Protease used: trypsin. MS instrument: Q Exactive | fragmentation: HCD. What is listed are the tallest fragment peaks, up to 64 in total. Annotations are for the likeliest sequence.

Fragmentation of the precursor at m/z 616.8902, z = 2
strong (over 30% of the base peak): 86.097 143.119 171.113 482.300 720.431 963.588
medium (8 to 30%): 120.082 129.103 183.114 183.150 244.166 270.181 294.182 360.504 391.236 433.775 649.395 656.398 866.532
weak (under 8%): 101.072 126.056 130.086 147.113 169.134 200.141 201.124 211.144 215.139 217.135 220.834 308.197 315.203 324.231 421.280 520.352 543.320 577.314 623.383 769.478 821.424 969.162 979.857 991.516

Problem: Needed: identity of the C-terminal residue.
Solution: Lysine (K)

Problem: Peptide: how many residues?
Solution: 12 residues in total.

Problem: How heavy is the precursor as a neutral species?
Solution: M = (m/z − 1.00728) × 2 = 1231.766 Da.

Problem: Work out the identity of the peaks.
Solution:
147.113	y1 +K
244.166	y2 +P
315.203	y3 +A
543.320	y5 +VE
656.398	y6 +L
769.478	y7 +I
866.532	y8 +P
433.775	y8(2+)
963.588	y9 +P
482.300	y9(2+)
171.113	b2 +GI
270.181	b3 +V
129.103	y1-18
130.086	y1-17
143.119	a2
183.150	internal-PI-28
211.144	internal-PI
294.182	internal-VPP
308.197	internal-PPI
324.231	internal-PIL
421.280	internal-PPIL
520.352	internal-PPILV
649.395	internal-PPILVE
86.097	immonium L/I

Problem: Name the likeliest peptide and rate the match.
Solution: GIVPPILVEAPK (high, 99%)

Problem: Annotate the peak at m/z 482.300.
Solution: The peak at m/z 482.300 is assigned to y9(2+), which represents the last 9 residues (PPILVEAPK), charge 2+.

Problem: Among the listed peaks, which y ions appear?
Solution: y1, y2, y3, y5, y6, y7, y8 and y9.

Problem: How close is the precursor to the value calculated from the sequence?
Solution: Against the calculated m/z of 616.8843, the error is +9.6 ppm.

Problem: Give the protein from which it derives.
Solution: Probable mitochondrial 2-oxodicarboxylate carrier (mcfT, Q55GE2), residues 79 to 90.